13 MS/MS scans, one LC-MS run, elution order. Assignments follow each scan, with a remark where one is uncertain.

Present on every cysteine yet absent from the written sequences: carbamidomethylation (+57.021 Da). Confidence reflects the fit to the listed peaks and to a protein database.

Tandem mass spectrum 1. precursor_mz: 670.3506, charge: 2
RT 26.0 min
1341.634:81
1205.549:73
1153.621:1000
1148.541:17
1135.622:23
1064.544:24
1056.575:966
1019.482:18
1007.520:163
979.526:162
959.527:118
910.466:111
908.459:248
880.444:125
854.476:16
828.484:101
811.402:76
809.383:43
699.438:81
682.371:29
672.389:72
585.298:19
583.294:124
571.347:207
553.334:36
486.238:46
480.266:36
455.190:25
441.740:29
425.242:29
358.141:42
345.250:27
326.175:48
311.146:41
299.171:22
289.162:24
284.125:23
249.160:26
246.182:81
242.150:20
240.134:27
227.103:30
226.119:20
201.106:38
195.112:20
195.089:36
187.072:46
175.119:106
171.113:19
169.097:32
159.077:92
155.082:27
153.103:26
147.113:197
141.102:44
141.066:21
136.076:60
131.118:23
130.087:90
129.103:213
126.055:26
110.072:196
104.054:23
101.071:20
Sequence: DAPPMEKPEVVK
Est. probability: 99%
Intensity explained: 63%
Peak annotations:
1341.634:81 none
1205.549:73 none
1153.621:1000 y10
1148.541:17 none
1135.622:23 y10-H2O
1064.544:24 none
1056.575:966 y9
1019.482:18 none
1007.520:163 none
979.526:162 none
959.527:118 y8
910.466:111 none
908.459:248 none
880.444:125 none
854.476:16 none
828.484:101 y7
811.402:76 none
809.383:43 none
699.438:81 y6
682.371:29 none
672.389:72 none
585.298:19 none
583.294:124 internal PPMEK
571.347:207 y5
553.334:36 y5-H2O
486.238:46 internal PMEK
480.266:36 y8^2
455.190:25 none
441.740:29 none
425.242:29 internal PEVV
358.141:42 internal PME
345.250:27 y3
326.175:48 none
311.146:41 none
299.171:22 none
289.162:24 none
284.125:23 b3
249.160:26 none
246.182:81 y2
242.150:20 none
240.134:27 none
227.103:30 internal PE
226.119:20 none
201.106:38 none
195.112:20 internal PP
195.089:36 none
187.072:46 b2
175.119:106 none
171.113:19 none
169.097:32 internal AP
159.077:92 a2
155.082:27 none
153.103:26 none
147.113:197 y1
141.102:44 internal AP-CO
141.066:21 none
136.076:60 none
131.118:23 none
130.087:90 y1-NH3
129.103:213 y1-H2O
126.055:26 none
110.072:196 none
104.054:23 immonium M
101.071:20 none

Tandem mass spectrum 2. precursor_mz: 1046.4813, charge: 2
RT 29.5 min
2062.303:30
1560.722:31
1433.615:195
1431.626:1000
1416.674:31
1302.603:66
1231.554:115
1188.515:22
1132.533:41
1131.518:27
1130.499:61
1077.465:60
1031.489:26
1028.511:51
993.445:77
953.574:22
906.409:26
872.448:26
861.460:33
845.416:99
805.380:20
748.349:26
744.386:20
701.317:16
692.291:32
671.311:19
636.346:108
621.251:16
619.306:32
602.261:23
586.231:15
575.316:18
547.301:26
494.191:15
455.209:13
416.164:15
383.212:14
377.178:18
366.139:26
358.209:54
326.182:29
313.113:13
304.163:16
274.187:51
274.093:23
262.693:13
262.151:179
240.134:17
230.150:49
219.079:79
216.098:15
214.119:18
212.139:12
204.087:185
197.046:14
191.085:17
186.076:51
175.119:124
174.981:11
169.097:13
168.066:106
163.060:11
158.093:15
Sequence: SMVNTKPEQAEEESEEVR
Est. probability: 90%
Intensity explained: 39%
Peak annotations:
2062.303:30 none
1560.722:31 none
1433.615:195 none
1431.626:1000 y12
1416.674:31 none
1302.603:66 none
1231.554:115 none
1188.515:22 none
1132.533:41 none
1131.518:27 none
1130.499:61 none
1077.465:60 y9
1031.489:26 none
1028.511:51 none
993.445:77 none
953.574:22 none
906.409:26 none
872.448:26 none
861.460:33 none
845.416:99 none
805.380:20 none
748.349:26 y6
744.386:20 none
701.317:16 none
692.291:32 none
671.311:19 none
636.346:108 none
621.251:16 none
619.306:32 y5
602.261:23 none
586.231:15 none
575.316:18 none
547.301:26 none
494.191:15 none
455.209:13 none
416.164:15 none
383.212:14 none
377.178:18 none
366.139:26 none
358.209:54 none
326.182:29 none
313.113:13 none
304.163:16 none
274.187:51 y2
274.093:23 none
262.693:13 none
262.151:179 none
240.134:17 none
230.150:49 none
219.079:79 b2
216.098:15 none
214.119:18 none
212.139:12 none
204.087:185 none
197.046:14 none
191.085:17 a2
186.076:51 none
175.119:124 y1
174.981:11 none
169.097:13 none
168.066:106 none
163.060:11 none
158.093:15 y1-NH3
Looks chimeric with: VSASENSLATHSTLAEDDSR/2 at m/z 1045.49, with 262.151: y2; 377.178: y3; 621.251: y5; 692.291: y6; 993.445: y9; 1231.554: y11

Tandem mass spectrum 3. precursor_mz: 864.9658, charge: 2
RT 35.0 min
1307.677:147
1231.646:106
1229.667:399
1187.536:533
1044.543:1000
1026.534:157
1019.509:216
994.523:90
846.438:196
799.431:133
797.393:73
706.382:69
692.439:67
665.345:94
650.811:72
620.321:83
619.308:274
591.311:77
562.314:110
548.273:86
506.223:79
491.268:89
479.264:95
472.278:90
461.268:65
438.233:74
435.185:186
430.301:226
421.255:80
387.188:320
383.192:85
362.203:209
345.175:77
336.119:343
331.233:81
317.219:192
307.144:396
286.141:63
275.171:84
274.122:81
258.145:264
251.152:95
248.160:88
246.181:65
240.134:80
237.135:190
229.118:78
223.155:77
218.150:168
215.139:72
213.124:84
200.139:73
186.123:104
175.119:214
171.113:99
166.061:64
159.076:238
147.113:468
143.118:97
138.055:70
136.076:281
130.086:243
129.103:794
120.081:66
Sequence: TGVELGKPTHFTVNTK
Est. probability: 99%
Intensity explained: 44%
Peak annotations:
1307.677:147 none
1231.646:106 none
1229.667:399 y11
1187.536:533 none
1044.543:1000 y9
1026.534:157 y9-H2O
1019.509:216 none
994.523:90 none
846.438:196 y7
799.431:133 none
797.393:73 none
706.382:69 none
692.439:67 none
665.345:94 none
650.811:72 none
620.321:83 none
619.308:274 none
591.311:77 none
562.314:110 y5
548.273:86 none
506.223:79 none
491.268:89 none
479.264:95 none
472.278:90 none
461.268:65 y4
438.233:74 none
435.185:186 none
430.301:226 none
421.255:80 none
387.188:320 b4
383.192:85 none
362.203:209 y3
345.175:77 y3-NH3
336.119:343 none
331.233:81 none
317.219:192 none
307.144:396 none
286.141:63 internal GVE
275.171:84 none
274.122:81 none
258.145:264 b3
251.152:95 none
248.160:88 y2
246.181:65 none
240.134:80 b3-H2O
237.135:190 none
229.118:78 none
223.155:77 none
218.150:168 none
215.139:72 none
213.124:84 none
200.139:73 none
186.123:104 none
175.119:214 none
171.113:99 none
166.061:64 none
159.076:238 b2
147.113:468 y1
143.118:97 none
138.055:70 none
136.076:281 none
130.086:243 y1-NH3
129.103:794 y1-H2O
120.081:66 immonium F

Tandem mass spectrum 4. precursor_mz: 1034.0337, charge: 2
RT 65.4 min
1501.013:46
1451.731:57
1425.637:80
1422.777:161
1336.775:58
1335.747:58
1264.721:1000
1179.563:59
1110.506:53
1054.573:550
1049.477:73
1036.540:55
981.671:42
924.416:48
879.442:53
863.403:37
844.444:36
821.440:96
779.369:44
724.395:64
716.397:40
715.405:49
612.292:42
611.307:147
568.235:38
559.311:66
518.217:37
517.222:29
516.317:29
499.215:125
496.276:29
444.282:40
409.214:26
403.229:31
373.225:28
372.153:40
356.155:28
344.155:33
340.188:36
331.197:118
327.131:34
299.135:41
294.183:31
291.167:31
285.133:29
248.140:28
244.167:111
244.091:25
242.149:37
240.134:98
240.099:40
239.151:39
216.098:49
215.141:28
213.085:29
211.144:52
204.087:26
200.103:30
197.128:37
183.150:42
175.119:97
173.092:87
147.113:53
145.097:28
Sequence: TAESGAQSAPLPLEGVDISPK
Est. probability: 99%
Intensity explained: 61%
Peak annotations:
1501.013:46 none
1451.731:57 none
1425.637:80 none
1422.777:161 y14
1336.775:58 none
1335.747:58 y13
1264.721:1000 y12
1179.563:59 none
1110.506:53 none
1054.573:550 y10
1049.477:73 none
1036.540:55 none
981.671:42 none
924.416:48 none
879.442:53 none
863.403:37 none
844.444:36 y8
821.440:96 none
779.369:44 none
724.395:64 none
716.397:40 none
715.405:49 y7
612.292:42 none
611.307:147 internal PLEGVD
568.235:38 none
559.311:66 y5
518.217:37 none
517.222:29 b6
516.317:29 none
499.215:125 b6-H2O
496.276:29 internal PLEGV
444.282:40 y4
409.214:26 none
403.229:31 none
373.225:28 none
372.153:40 none
356.155:28 none
344.155:33 internal SGAQ
340.188:36 internal PLE
331.197:118 y3
327.131:34 none
299.135:41 none
294.183:31 none
291.167:31 none
285.133:29 none
248.140:28 none
244.167:111 y2
244.091:25 none
242.149:37 none
240.134:98 none
240.099:40 none
239.151:39 none
216.098:49 internal QS
215.141:28 none
213.085:29 none
211.144:52 internal PL
204.087:26 none
200.103:30 internal AQ
197.128:37 none
183.150:42 internal PL-CO
175.119:97 none
173.092:87 b2
147.113:53 y1
145.097:28 a2

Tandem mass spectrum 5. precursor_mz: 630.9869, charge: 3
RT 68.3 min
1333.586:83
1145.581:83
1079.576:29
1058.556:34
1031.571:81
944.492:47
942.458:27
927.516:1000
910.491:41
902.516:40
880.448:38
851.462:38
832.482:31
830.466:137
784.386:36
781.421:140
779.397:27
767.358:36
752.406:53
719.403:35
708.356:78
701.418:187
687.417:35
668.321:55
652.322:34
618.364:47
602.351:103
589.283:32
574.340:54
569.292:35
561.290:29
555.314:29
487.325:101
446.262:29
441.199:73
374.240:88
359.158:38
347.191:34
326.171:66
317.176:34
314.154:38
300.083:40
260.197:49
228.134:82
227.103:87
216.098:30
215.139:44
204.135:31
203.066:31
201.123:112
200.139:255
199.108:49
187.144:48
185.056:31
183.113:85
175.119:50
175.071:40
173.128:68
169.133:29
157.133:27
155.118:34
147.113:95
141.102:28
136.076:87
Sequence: KDDPLTNLNTAFDVAEK
Est. probability: 90%
Intensity explained: 12%
Peak annotations:
1333.586:83 none
1145.581:83 none
1079.576:29 none
1058.556:34 none
1031.571:81 none
944.492:47 none
942.458:27 none
927.516:1000 none
910.491:41 none
902.516:40 none
880.448:38 y8
851.462:38 none
832.482:31 none
830.466:137 none
784.386:36 b7
781.421:140 none
779.397:27 y7
767.358:36 b7-NH3
752.406:53 none
719.403:35 none
708.356:78 y6
701.418:187 none
687.417:35 none
668.321:55 none
652.322:34 none
618.364:47 none
602.351:103 none
589.283:32 none
574.340:54 none
569.292:35 b5
561.290:29 y5
555.314:29 none
487.325:101 none
446.262:29 y4
441.199:73 none
374.240:88 none
359.158:38 b3
347.191:34 y3
326.171:66 none
317.176:34 none
314.154:38 none
300.083:40 none
260.197:49 none
228.134:82 none
227.103:87 b2-NH3
216.098:30 none
215.139:44 none
204.135:31 none
203.066:31 none
201.123:112 none
200.139:255 none
199.108:49 none
187.144:48 none
185.056:31 none
183.113:85 none
175.119:50 none
175.071:40 none
173.128:68 none
169.133:29 none
157.133:27 none
155.118:34 none
147.113:95 y1
141.102:28 none
136.076:87 none

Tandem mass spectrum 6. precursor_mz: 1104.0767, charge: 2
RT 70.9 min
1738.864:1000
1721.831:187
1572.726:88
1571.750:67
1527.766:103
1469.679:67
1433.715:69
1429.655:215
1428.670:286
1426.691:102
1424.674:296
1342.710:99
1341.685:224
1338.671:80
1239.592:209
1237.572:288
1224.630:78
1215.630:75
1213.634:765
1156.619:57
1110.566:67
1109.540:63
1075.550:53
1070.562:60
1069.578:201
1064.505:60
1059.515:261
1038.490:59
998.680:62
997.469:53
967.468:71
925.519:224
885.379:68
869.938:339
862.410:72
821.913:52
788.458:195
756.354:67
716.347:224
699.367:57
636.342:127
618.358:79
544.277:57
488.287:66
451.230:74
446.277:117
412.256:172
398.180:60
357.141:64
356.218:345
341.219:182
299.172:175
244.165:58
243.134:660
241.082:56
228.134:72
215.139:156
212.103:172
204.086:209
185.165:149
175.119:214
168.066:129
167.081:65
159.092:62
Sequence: ELLLPNWQGSGSHGLTITQR
Est. probability: 99%
Intensity explained: 50%
Peak annotations:
1738.864:1000 y16
1721.831:187 y16-NH3
1572.726:88 none
1571.750:67 none
1527.766:103 y14
1469.679:67 none
1433.715:69 none
1429.655:215 none
1428.670:286 none
1426.691:102 none
1424.674:296 none
1342.710:99 none
1341.685:224 y13
1338.671:80 none
1239.592:209 none
1237.572:288 none
1224.630:78 none
1215.630:75 none
1213.634:765 y12
1156.619:57 y11
1110.566:67 none
1109.540:63 none
1075.550:53 none
1070.562:60 none
1069.578:201 y10
1064.505:60 none
1059.515:261 none
1038.490:59 none
998.680:62 none
997.469:53 none
967.468:71 none
925.519:224 y8
885.379:68 none
869.938:339 y16^2
862.410:72 none
821.913:52 none
788.458:195 y7
756.354:67 none
716.347:224 none
699.367:57 none
636.342:127 none
618.358:79 y5
544.277:57 none
488.287:66 none
451.230:74 none
446.277:117 none
412.256:172 none
398.180:60 internal PNW
357.141:64 none
356.218:345 b3
341.219:182 none
299.172:175 none
244.165:58 none
243.134:660 b2
241.082:56 none
228.134:72 none
215.139:156 a2
212.103:172 internal PN
204.086:209 none
185.165:149 none
175.119:214 y1
168.066:129 none
167.081:65 none
159.092:62 immonium W

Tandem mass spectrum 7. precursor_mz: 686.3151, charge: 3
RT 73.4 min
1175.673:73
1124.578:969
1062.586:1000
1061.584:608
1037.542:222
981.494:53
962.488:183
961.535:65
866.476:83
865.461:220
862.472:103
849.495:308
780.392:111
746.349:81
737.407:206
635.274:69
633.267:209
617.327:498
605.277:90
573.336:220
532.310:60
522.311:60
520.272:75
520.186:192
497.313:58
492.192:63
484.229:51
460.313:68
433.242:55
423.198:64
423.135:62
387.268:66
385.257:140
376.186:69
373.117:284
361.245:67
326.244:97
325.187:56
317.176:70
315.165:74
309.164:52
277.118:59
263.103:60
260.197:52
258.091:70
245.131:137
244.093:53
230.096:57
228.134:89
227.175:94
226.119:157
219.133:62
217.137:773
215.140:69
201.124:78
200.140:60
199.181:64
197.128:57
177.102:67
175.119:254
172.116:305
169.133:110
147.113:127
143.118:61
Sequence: GFQDGVYAFEYYPSTQGK
Est. probability: 90%
Intensity explained: 11%
Peak annotations:
1175.673:73 none
1124.578:969 none
1062.586:1000 none
1061.584:608 none
1037.542:222 none
981.494:53 none
962.488:183 none
961.535:65 none
866.476:83 none
865.461:220 none
862.472:103 none
849.495:308 none
780.392:111 y7
746.349:81 none
737.407:206 none
635.274:69 none
633.267:209 none
617.327:498 y6
605.277:90 none
573.336:220 none
532.310:60 none
522.311:60 none
520.272:75 y5
520.186:192 none
497.313:58 none
492.192:63 none
484.229:51 none
460.313:68 none
433.242:55 y4
423.198:64 none
423.135:62 none
387.268:66 none
385.257:140 none
376.186:69 none
373.117:284 none
361.245:67 none
326.244:97 none
325.187:56 none
317.176:70 none
315.165:74 y3-NH3
309.164:52 y6^2
277.118:59 none
263.103:60 none
260.197:52 none
258.091:70 none
245.131:137 none
244.093:53 none
230.096:57 none
228.134:89 none
227.175:94 none
226.119:157 none
219.133:62 none
217.137:773 none
215.140:69 none
201.124:78 none
200.140:60 none
199.181:64 none
197.128:57 none
177.102:67 a2
175.119:254 none
172.116:305 none
169.133:110 none
147.113:127 y1
143.118:61 none

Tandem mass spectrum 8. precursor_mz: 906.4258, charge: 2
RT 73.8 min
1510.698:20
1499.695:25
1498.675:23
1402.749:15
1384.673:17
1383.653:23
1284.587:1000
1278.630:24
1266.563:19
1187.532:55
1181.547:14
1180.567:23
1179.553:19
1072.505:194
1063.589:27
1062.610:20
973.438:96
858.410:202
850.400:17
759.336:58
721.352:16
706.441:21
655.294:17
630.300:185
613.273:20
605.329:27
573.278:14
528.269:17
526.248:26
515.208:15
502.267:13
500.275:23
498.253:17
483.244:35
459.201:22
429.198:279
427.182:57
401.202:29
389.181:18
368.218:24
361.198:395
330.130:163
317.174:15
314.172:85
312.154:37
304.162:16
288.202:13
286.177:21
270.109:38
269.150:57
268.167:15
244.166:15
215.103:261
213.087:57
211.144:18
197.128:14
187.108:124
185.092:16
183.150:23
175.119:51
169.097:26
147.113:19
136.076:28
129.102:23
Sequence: VDVDVPDVDVEGPDWR
Est. probability: 99%
Intensity explained: 84%
Peak annotations:
1510.698:20 none
1499.695:25 none
1498.675:23 y13
1402.749:15 none
1384.673:17 none
1383.653:23 y12
1284.587:1000 y11
1278.630:24 none
1266.563:19 none
1187.532:55 y10
1181.547:14 none
1180.567:23 none
1179.553:19 none
1072.505:194 y9
1063.589:27 none
1062.610:20 none
973.438:96 y8
858.410:202 y7
850.400:17 none
759.336:58 y6
721.352:16 none
706.441:21 none
655.294:17 internal PDVDVE
630.300:185 y5
613.273:20 y5-NH3
605.329:27 none
573.278:14 y4
528.269:17 b5
526.248:26 internal PDVDV
515.208:15 none
502.267:13 none
500.275:23 a5
498.253:17 none
483.244:35 none
459.201:22 y3-NH3
429.198:279 b4
427.182:57 internal DVPD
401.202:29 a4
389.181:18 none
368.218:24 none
361.198:395 y2
330.130:163 internal DVD
317.174:15 none
314.172:85 b3
312.154:37 internal DVP
304.162:16 none
288.202:13 none
286.177:21 a3
270.109:38 internal GPD
269.150:57 none
268.167:15 none
244.166:15 none
215.103:261 b2
213.087:57 internal PD
211.144:18 none
197.128:14 internal VP
187.108:124 a2
185.092:16 internal PD-CO
183.150:23 none
175.119:51 y1
169.097:26 none
147.113:19 none
136.076:28 none
129.102:23 none

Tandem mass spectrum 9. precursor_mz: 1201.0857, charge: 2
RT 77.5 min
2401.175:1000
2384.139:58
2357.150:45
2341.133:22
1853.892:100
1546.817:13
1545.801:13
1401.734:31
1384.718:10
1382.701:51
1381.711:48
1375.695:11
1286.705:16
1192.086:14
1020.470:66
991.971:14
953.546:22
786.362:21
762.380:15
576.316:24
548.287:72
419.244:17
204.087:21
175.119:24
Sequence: DPDQTEGLGLSYLSSHIANVER
Est. probability: 60%
Peak annotations:
2401.175:1000 prec
2384.139:58 none
2357.150:45 none
2341.133:22 none
1853.892:100 none
1546.817:13 y14 iso1
1545.801:13 y14
1401.734:31 none
1384.718:10 none
1382.701:51 none
1381.711:48 none
1375.695:11 y12
1286.705:16 none
1192.086:14 prec-H2O^2
1020.470:66 none
991.971:14 none
953.546:22 none
786.362:21 none
762.380:15 none
576.316:24 none
548.287:72 none
419.244:17 none
204.087:21 none
175.119:24 y1

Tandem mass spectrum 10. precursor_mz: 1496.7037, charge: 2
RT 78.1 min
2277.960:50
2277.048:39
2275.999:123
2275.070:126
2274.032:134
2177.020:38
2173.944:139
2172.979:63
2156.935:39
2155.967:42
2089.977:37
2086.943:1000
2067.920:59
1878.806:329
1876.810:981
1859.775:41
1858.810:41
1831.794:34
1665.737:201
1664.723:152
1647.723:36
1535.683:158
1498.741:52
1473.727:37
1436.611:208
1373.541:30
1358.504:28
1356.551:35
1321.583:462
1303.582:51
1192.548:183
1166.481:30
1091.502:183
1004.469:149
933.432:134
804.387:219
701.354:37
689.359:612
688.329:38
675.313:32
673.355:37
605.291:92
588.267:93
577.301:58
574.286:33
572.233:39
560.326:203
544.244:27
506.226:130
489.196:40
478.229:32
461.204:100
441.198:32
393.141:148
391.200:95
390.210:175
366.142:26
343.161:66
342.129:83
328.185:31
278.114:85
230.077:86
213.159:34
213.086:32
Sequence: VLDNYLTSPLPDEVDETSAEDEGISQR
Est. probability: 99%
Intensity explained: 80%
From protein: Chloride intracellular channel protein (JEQ12_010493, A0A6P3ENU0)
Position in protein: 139-165
Protein's organism: Ovis aries
Peak annotations:
2277.960:50 none
2277.048:39 none
2275.999:123 none
2275.070:126 none
2274.032:134 none
2177.020:38 none
2173.944:139 y20
2172.979:63 none
2156.935:39 y20-NH3
2155.967:42 y20-H2O
2089.977:37 none
2086.943:1000 y19
2067.920:59 none
1878.806:329 none
1876.810:981 y17
1859.775:41 y17-NH3
1858.810:41 y17-H2O
1831.794:34 none
1665.737:201 y15 iso1
1664.723:152 y15
1647.723:36 y15-NH3
1535.683:158 y14
1498.741:52 none
1473.727:37 none
1436.611:208 y13
1373.541:30 none
1358.504:28 none
1356.551:35 none
1321.583:462 y12
1303.582:51 y12-H2O
1192.548:183 y11
1166.481:30 none
1091.502:183 y10
1004.469:149 y9
933.432:134 y8
804.387:219 y7
701.354:37 b6-NH3
689.359:612 y6
688.329:38 none
675.313:32 none
673.355:37 none
605.291:92 b5
588.267:93 b5-NH3
577.301:58 a5
574.286:33 none
572.233:39 none
560.326:203 y5
544.244:27 none
506.226:130 internal LDNY
489.196:40 none
478.229:32 none
461.204:100 none
441.198:32 internal PDEV
393.141:148 internal DNY
391.200:95 internal NYL
390.210:175 y3
366.142:26 none
343.161:66 internal LDN
342.129:83 internal PDE
328.185:31 b3
278.114:85 internal NY
230.077:86 internal DN
213.159:34 b2
213.086:32 internal PD

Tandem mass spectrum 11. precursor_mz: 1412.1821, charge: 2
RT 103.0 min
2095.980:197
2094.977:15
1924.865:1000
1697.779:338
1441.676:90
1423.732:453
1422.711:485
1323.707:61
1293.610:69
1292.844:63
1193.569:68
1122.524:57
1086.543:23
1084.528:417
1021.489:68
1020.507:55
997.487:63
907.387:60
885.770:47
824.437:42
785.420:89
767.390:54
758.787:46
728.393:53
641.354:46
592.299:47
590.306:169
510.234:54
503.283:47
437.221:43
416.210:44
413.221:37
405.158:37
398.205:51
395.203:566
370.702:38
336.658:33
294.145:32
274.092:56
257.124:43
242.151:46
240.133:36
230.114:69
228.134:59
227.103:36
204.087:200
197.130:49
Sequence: AISTGVQAGIPMPCFTTALSFYDGYR
Est. probability: 90%
Intensity explained: 28%
Peak annotations:
2095.980:197 y18
2094.977:15 none
1924.865:1000 none
1697.779:338 y14
1441.676:90 none
1423.732:453 none
1422.711:485 none
1323.707:61 none
1293.610:69 y11
1292.844:63 none
1193.569:68 none
1122.524:57 none
1086.543:23 none
1084.528:417 none
1021.489:68 none
1020.507:55 none
997.487:63 none
907.387:60 y7
885.770:47 none
824.437:42 none
785.420:89 b9
767.390:54 b9-H2O
758.787:46 none
728.393:53 b8
641.354:46 none
592.299:47 none
590.306:169 none
510.234:54 y4
503.283:47 none
437.221:43 none
416.210:44 none
413.221:37 none
405.158:37 internal PCF
398.205:51 none
395.203:566 y3
370.702:38 none
336.658:33 none
294.145:32 none
274.092:56 none
257.124:43 internal QAG
242.151:46 internal AGI
240.133:36 none
230.114:69 none
228.134:59 none
227.103:36 none
204.087:200 none
197.130:49 none

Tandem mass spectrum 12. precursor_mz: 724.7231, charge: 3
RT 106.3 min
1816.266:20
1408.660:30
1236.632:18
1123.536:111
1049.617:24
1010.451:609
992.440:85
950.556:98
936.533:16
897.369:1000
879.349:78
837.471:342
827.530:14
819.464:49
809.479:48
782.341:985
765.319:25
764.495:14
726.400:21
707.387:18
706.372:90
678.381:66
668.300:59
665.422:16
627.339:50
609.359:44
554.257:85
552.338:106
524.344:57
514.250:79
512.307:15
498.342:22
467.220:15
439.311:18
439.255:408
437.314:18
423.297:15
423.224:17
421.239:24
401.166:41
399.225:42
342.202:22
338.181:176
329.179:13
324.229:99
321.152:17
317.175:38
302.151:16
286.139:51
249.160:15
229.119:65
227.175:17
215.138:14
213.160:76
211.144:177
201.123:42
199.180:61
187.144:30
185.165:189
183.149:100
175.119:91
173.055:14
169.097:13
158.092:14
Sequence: LVPLLDIGDIIIDGGNSEYR
Est. probability: 99%
Intensity explained: 80%
Peak annotations:
1816.266:20 none
1408.660:30 y13
1236.632:18 y11
1123.536:111 y10
1049.617:24 b10
1010.451:609 y9
992.440:85 y9-H2O
950.556:98 none
936.533:16 b9
897.369:1000 y8
879.349:78 y8-H2O
837.471:342 none
827.530:14 none
819.464:49 none
809.479:48 none
782.341:985 y7
765.319:25 y7-NH3
764.495:14 b7
726.400:21 none
707.387:18 none
706.372:90 none
678.381:66 none
668.300:59 y5
665.422:16 none
627.339:50 none
609.359:44 internal PLLDIG
554.257:85 y4
552.338:106 internal PLLDI
524.344:57 none
514.250:79 none
512.307:15 none
498.342:22 none
467.220:15 y3
439.311:18 none
439.255:408 internal PLLD
437.314:18 none
423.297:15 b4
423.224:17 none
421.239:24 none
401.166:41 internal DIGD
399.225:42 internal LDIG
342.202:22 internal LLD
338.181:176 y2
329.179:13 none
324.229:99 internal PLL
321.152:17 y2-NH3
317.175:38 none
302.151:16 none
286.139:51 internal DIG
249.160:15 none
229.119:65 internal LD
227.175:17 internal LL
215.138:14 none
213.160:76 b2
211.144:177 internal PL
201.123:42 internal LD-CO
199.180:61 internal LL-CO
187.144:30 none
185.165:189 a2
183.149:100 internal PL-CO
175.119:91 y1
173.055:14 internal GD
169.097:13 none
158.092:14 y1-NH3

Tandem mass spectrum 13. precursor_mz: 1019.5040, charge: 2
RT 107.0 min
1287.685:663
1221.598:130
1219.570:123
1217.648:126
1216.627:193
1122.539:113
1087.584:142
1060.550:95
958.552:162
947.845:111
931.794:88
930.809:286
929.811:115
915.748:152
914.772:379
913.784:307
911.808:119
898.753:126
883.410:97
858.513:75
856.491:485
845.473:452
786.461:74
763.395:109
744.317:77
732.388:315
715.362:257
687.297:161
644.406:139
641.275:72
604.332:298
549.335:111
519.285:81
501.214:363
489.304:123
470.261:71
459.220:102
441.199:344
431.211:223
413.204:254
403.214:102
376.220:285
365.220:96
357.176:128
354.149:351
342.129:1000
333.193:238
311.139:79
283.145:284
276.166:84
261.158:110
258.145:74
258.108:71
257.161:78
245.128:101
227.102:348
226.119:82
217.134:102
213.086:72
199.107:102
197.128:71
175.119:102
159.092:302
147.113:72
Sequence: FYPEDVAEELIQDITQK
Est. probability: 99%
Intensity explained: 42%
Peak annotations:
1287.685:663 y11
1221.598:130 none
1219.570:123 none
1217.648:126 none
1216.627:193 y10
1122.539:113 none
1087.584:142 y9
1060.550:95 none
958.552:162 y8
947.845:111 none
931.794:88 none
930.809:286 none
929.811:115 none
915.748:152 none
914.772:379 none
913.784:307 none
911.808:119 none
898.753:126 none
883.410:97 none
858.513:75 none
856.491:485 none
845.473:452 y7
786.461:74 none
763.395:109 none
744.317:77 none
732.388:315 y6
715.362:257 y6-NH3
687.297:161 none
644.406:139 none
641.275:72 internal PEDVAE
604.332:298 y5
549.335:111 none
519.285:81 none
501.214:363 none
489.304:123 y4
470.261:71 internal LIQD
459.220:102 none
441.199:344 internal PEDV
431.211:223 none
413.204:254 none
403.214:102 none
376.220:285 y3
365.220:96 none
357.176:128 internal IQD
354.149:351 none
342.129:1000 internal PED
333.193:238 none
311.139:79 b2
283.145:284 a2
276.166:84 none
261.158:110 none
258.145:74 y2-NH3
258.108:71 none
257.161:78 y2-H2O
245.128:101 none
227.102:348 none
226.119:82 none
217.134:102 none
213.086:72 none
199.107:102 none
197.128:71 none
175.119:102 none
159.092:302 none
147.113:72 y1

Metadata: This sample is of Ovis aries origin. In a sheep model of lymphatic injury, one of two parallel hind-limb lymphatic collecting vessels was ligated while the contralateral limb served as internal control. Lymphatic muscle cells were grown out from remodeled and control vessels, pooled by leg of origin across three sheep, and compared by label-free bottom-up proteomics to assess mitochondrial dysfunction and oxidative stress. The sample: material: primary lymphatic muscle cells (cultured); medium: DMEM high glucose with 10% fetal bovine serum; pooling: cells pooled from three sheep by leg of origin. Enzyme used for proteolysis: trypsin. Spectrometer: Q Exactive.